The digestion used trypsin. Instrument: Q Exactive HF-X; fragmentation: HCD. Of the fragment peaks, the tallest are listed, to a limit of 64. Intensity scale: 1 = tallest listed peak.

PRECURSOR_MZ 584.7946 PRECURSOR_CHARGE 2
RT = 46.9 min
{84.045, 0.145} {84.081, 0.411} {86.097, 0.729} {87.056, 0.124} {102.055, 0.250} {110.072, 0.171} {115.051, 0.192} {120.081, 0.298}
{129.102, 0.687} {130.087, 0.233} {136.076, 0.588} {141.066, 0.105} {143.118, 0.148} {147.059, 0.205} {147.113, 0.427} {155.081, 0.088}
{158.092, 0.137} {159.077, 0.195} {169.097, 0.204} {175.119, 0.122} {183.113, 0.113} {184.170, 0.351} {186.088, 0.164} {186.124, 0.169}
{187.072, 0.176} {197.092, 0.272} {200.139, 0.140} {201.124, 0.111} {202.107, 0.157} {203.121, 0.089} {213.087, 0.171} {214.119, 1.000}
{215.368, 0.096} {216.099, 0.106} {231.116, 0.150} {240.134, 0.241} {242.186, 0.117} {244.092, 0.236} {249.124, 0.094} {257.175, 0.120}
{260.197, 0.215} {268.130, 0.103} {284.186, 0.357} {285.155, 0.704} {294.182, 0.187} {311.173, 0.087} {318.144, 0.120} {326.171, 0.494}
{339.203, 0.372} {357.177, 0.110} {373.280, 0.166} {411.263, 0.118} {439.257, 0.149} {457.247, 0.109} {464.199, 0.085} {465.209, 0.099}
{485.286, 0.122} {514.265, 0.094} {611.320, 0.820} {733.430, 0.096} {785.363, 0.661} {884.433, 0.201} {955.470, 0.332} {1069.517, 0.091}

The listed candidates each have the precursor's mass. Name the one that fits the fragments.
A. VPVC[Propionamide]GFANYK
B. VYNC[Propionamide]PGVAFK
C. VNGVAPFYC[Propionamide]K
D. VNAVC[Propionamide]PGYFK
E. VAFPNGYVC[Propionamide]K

D, namely VNAVC[Propionamide]PGYFK. Matches (b and y ions) = 2 for A, 3 for B, 4 for C, 11 for D and 2 for E.

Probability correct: 90%
Assigned peaks:
m/z 214.119: b2
m/z 611.320: y5
m/z 285.155: b3
m/z 129.102: y1-H2O
m/z 785.363: y6
m/z 136.076: Y immonium
m/z 147.113: y1
m/z 84.081: K-NH3 immonium
m/z 955.470: y8
m/z 120.081: F immonium
m/z 197.092: b2-NH3
m/z 130.087: y1-NH3
m/z 884.433: y7
m/z 294.182: y2
m/z 186.124: a2
m/z 186.088: int. NA
m/z 158.092: int. NA-CO
m/z 87.056: N immonium
m/z 318.144: int. PGY
m/z 457.247: y3
m/z 268.130: b3-NH3
m/z 514.265: y4
m/z 1069.517: y9
m/z 155.081: int. PG